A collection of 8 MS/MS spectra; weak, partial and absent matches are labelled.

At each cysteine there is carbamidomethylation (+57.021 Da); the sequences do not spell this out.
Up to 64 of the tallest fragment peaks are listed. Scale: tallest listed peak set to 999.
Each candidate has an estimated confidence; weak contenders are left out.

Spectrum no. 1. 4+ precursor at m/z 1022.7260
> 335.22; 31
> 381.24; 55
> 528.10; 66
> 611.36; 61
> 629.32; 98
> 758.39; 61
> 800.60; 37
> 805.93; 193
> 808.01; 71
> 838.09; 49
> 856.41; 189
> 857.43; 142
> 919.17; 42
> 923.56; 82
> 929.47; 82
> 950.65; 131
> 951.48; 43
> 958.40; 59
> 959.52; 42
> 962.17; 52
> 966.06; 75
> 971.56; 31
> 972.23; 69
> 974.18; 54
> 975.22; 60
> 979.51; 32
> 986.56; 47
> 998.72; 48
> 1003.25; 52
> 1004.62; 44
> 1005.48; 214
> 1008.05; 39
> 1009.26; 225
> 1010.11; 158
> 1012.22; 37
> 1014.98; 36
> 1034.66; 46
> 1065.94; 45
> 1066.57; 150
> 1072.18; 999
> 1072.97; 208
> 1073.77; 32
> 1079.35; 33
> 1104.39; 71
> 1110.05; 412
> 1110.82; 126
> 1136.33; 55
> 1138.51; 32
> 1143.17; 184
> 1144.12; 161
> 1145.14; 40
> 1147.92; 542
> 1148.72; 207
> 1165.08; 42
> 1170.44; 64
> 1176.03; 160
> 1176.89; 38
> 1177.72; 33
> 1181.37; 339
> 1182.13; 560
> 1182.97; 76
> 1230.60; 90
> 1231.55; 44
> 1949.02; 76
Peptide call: unknown

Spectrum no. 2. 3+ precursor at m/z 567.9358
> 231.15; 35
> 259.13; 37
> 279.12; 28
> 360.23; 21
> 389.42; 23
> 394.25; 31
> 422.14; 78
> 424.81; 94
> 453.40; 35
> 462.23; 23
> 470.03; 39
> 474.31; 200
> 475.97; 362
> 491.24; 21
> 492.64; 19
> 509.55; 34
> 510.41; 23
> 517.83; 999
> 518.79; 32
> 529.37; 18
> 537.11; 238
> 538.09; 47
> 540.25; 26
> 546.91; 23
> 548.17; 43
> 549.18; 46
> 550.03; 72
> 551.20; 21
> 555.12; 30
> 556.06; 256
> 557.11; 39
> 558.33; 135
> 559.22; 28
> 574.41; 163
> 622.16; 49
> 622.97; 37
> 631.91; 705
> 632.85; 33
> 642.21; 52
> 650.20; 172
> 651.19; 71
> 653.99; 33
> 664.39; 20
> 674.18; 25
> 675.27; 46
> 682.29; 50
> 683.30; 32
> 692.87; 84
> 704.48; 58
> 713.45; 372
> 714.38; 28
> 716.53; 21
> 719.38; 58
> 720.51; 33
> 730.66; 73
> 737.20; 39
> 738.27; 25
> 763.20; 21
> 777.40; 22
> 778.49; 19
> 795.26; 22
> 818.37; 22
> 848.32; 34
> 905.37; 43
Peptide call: not identified

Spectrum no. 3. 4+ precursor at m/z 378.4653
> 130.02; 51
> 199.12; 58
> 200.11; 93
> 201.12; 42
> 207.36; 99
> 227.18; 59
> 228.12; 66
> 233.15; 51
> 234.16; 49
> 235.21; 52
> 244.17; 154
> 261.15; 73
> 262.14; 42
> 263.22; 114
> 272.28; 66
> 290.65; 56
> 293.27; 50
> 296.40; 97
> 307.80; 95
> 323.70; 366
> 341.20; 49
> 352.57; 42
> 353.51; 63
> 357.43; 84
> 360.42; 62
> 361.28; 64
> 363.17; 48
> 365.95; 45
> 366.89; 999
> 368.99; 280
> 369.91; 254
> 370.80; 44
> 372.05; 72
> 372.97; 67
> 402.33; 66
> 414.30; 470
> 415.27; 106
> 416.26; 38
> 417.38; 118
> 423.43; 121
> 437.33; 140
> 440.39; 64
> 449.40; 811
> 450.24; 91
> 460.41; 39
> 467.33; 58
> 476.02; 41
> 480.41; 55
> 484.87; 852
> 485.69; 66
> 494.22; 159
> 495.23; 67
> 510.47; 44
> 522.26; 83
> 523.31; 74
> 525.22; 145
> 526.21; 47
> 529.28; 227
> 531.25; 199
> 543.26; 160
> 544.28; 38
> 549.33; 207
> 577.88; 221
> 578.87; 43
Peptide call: not identified

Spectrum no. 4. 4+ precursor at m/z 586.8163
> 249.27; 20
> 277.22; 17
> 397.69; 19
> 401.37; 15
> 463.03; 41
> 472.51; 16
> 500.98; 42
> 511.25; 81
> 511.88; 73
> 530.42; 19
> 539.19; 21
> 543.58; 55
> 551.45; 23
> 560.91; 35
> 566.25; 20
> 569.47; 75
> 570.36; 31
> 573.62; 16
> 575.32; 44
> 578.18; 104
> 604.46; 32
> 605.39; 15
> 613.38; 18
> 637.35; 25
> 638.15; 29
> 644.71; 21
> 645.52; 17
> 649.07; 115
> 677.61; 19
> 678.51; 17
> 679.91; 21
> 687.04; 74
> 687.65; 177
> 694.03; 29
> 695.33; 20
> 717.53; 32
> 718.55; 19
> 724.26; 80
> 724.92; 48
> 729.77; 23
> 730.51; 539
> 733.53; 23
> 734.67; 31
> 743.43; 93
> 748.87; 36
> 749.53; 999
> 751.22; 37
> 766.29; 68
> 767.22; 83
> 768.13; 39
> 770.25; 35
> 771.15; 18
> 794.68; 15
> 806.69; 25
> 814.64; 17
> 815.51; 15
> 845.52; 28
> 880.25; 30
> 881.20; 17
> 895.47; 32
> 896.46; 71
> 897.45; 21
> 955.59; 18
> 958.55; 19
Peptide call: VGEDGKPQPVEHILQLTENIK
Assignment confidence: very likely
Peak annotations: 749.53 y20+++, 730.51 y19+++, 649.07 y17+++, 743.43 y20-H2O+++ or y20-NH3+++, 767.22 y13++, 717.53 y6, 604.46 y5, 694.03 b13++, 845.52 y7, 637.35 b12++, 718.55 y6 isotope, 605.39 y5 isotope

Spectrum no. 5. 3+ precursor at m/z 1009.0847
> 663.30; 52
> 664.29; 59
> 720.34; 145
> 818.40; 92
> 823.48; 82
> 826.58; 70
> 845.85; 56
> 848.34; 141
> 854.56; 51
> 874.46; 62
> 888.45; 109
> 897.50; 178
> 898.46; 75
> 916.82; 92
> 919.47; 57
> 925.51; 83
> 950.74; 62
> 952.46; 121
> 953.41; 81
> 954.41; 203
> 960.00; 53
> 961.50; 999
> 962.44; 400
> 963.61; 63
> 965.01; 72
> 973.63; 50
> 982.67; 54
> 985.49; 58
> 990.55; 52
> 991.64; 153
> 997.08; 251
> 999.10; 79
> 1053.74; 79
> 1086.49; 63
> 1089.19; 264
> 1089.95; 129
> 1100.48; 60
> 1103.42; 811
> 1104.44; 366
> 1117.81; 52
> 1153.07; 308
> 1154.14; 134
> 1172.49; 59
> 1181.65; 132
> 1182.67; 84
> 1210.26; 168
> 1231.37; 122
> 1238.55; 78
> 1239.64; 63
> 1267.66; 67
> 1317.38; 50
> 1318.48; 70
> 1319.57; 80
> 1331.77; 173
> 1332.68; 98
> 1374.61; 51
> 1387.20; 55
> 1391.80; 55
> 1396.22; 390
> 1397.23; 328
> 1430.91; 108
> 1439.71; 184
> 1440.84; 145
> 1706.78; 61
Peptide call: unknown

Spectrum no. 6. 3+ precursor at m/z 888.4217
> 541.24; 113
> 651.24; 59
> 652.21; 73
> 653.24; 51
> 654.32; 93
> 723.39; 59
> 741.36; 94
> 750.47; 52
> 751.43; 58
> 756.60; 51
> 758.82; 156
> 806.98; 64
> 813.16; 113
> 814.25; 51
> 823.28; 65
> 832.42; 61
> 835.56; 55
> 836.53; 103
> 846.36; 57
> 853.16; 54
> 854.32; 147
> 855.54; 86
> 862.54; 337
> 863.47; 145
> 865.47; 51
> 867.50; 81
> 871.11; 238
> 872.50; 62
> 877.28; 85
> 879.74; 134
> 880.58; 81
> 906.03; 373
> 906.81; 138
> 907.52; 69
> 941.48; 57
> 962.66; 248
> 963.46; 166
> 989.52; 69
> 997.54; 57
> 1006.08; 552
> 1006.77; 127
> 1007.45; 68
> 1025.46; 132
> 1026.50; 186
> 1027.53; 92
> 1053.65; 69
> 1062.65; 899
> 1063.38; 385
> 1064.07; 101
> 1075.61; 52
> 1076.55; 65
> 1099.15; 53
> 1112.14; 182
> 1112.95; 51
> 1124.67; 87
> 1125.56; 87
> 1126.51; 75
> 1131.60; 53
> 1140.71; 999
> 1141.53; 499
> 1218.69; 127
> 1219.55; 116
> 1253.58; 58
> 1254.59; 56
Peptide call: no confident match

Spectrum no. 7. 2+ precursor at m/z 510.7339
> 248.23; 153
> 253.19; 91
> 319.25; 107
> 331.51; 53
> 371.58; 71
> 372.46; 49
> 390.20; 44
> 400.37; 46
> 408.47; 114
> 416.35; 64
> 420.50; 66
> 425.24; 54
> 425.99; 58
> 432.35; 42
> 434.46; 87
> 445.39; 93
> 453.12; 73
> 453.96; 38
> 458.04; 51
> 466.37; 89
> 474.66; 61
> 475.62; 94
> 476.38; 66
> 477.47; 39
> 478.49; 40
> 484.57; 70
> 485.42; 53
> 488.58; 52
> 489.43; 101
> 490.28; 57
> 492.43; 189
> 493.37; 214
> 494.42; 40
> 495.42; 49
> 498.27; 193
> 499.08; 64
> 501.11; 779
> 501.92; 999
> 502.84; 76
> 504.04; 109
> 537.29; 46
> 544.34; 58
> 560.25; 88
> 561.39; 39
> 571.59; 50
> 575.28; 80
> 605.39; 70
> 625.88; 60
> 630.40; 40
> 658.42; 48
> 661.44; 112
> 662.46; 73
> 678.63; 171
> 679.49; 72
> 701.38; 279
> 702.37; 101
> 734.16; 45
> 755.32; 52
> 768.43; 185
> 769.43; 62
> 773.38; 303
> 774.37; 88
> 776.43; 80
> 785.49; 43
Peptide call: DHYLEDTK
Assignment confidence: very likely
Peak annotations: 501.92 parent-H2O++, 773.38 b6, 492.43 y4, 768.43 y6, 248.23 y2, 253.19 b2, 774.37 b6 isotope, 605.39 y5, 416.35 b3, 769.43 y6 isotope, 755.32 b6-H2O, 658.42 b5

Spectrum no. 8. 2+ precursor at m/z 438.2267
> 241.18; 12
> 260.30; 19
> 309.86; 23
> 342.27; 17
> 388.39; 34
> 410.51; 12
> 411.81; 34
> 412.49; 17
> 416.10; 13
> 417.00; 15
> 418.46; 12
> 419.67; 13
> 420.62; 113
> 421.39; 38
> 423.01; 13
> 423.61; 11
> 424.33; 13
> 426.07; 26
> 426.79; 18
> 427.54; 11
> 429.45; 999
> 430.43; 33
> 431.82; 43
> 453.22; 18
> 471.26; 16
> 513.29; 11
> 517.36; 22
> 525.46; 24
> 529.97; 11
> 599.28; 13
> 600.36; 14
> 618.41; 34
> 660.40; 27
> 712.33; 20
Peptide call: QETEQLK
Assignment confidence: likely
Peak annotations: 429.45 parent-H2O++, 388.39 y3, 618.41 y5, 309.86 y5++, 517.36 y4

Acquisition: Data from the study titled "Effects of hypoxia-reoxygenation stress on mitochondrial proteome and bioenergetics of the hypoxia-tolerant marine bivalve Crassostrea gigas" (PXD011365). The sample comes from Magallana gigas. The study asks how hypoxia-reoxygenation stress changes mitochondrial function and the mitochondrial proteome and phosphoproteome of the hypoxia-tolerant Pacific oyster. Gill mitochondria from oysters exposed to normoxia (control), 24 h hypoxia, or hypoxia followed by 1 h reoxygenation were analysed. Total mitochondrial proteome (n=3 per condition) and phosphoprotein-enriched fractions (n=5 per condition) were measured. Proteolysis was carried out with trypsin. Fragments were measured at unit resolution, so match them within 0.5 m/z.